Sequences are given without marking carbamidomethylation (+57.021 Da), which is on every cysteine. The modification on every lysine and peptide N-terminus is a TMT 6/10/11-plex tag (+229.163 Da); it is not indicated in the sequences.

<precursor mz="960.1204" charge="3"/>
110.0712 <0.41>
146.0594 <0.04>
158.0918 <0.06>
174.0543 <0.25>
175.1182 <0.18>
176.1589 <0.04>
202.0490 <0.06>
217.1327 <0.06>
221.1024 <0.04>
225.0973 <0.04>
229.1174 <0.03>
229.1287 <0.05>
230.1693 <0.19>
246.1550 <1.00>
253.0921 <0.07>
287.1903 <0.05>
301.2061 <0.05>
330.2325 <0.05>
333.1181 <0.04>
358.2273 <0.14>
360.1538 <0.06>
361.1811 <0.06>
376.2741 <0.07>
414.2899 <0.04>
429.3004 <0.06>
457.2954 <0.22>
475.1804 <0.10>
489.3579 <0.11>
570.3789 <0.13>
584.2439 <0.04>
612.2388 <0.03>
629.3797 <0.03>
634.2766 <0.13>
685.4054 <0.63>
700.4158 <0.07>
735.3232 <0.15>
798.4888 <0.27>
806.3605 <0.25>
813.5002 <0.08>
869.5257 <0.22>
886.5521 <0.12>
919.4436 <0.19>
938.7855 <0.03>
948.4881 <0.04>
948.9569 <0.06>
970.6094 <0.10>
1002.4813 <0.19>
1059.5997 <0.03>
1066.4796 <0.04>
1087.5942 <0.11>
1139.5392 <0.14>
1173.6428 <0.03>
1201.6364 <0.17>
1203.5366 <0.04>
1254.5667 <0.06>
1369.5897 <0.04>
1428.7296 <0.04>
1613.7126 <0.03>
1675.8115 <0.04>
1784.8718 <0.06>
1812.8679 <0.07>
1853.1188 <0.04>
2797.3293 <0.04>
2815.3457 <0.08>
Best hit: GAVLDLAW[Dioxidation]NPFDDHM[Oxidation]IATGSEDAR [0.90]
Chemical formula: C121[13C]4H189N32[15N]O43S
Calculated mass: 2877.3442 Da
Precursor mass error: -1.7 ppm
Protein: Coronin (NEMVEDRAFT_v1g12130, A7SAI2)
Organism: Nematostella vectensis
Neutral mass: 2877.339 Da
Residues the ladder does not order: P10-D13, G19-E21
Identified fragments: y2 = 246.1550; b5 = 685.4054; immonium H = 110.0712; b6 = 798.4888; y8 = 806.3605; b3 = 457.2954; b7 = 869.5257; tag ion = 230.1693; y9 = 919.4436; y10-CH4SO = 1002.4813; y1 = 175.1182; b9 = 1201.6364; y7 = 735.3232; b2 = 358.2273; y11-CH4SO = 1139.5392; b4 = 570.3789; y6 = 634.2766; b8 = 1087.5942; int. PFDD = 475.1804; b14 = 1812.8679; int. DH = 253.0921; y3 = 361.1811; int. PFD = 360.1538; a3 = 429.3004; a14 = 1784.8718; y1-NH3 = 158.0918; y12-CH4SO = 1254.5667; b1 = 287.1903; a2 = 330.2325; y2-NH3 = 229.1287; y13-CH4SO = 1369.5897; y11 = 1203.5366; int. DH-CO = 225.0973; b13 = 1675.8115; y10 = 1066.4796; int. W[Dioxidation]N = 333.1181; b11-NH3 = 1428.7296; parent-CH4SO^3 = 938.7855; a8 = 1059.5997; y15-CH4SO = 1613.7126; a9 = 1173.6428; int. PFDDH = 612.2388; int. LD = 229.1174

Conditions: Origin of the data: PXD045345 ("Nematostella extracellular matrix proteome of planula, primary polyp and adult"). Sampled organism(s): Nematostella vectensis. Conditions of this sample: material: decellularized mesoglea (extracellular matrix). Protein cleavage by trypsin. Instrument for these spectra: Q Exactive.